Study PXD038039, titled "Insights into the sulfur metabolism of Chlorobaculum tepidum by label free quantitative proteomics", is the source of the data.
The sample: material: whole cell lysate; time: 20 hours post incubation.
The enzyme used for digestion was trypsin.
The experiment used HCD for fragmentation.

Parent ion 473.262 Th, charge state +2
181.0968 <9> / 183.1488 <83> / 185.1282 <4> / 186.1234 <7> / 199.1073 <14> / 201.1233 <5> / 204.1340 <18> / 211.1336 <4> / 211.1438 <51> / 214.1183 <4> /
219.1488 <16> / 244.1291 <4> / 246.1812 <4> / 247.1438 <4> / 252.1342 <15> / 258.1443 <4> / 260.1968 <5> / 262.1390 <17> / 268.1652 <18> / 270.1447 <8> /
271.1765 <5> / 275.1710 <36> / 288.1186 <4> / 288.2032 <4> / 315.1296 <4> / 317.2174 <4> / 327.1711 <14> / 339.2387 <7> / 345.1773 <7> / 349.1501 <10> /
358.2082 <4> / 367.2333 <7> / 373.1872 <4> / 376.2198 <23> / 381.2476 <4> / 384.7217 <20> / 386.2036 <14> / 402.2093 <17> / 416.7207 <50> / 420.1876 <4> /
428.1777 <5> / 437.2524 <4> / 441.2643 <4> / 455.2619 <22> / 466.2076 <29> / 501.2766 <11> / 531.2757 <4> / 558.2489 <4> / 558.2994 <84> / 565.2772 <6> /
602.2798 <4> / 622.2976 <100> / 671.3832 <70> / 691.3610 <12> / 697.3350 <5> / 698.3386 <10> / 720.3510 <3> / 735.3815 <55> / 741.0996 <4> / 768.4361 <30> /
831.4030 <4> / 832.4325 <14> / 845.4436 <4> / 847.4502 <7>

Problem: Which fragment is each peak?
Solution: {"622.2976": "y6", "558.2994": "y6-CH4SO", "183.1488": "a2", "671.3832": "y7-CH4SO", "735.3815": "y7", "211.1438": "b2", "416.7207": "y8(2+)", "768.4361": "y8-CH4SO", "466.2076": "y4", "384.7217": "y8-CH4SO(2+)", "268.1652": "internal PLG", "402.2093": "y4-CH4SO", "832.4325": "y8", "501.2766": "y5-CH4SO", "367.2333": "internal PLGV", "565.2772": "y5", "381.2476": "b4", "214.1183": "internal GVG", "441.2643": "precursor-CH4SO(2+)", "244.1291": "internal VGS"}

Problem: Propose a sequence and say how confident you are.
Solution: IPLGVGSM[+15.9949]R
Confidence in the match: 0.99

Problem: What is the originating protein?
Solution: Isopentenyl-diphosphate delta-isomerase (fni, Q8KFR5), residues 95 to 103.

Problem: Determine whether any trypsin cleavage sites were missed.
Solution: Missed cleavages: none.